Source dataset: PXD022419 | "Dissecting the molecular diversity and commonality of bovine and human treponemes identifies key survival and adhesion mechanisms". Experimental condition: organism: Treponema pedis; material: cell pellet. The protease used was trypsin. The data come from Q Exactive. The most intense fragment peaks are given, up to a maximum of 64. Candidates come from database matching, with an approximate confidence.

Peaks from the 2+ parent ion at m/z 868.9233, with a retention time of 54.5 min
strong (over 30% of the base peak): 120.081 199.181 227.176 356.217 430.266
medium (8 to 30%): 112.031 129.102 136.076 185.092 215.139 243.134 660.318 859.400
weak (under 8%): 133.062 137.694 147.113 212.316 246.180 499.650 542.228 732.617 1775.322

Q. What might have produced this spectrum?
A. {"LIELFDM[+15.9949]AQDDPSVK": "near certain, 99%"}

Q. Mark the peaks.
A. 147.113: y1, 246.180: y2, 430.266: y4, 660.318: y6, 859.400: y8, 227.176: b2, 356.217: b3, 129.102: y1-H2O, 199.181: a2, 185.092: int PS, 215.139: int IE-CO, 243.134: int IE, 120.081: imm(F)

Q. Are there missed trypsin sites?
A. None present.

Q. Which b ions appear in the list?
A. b2 and b3.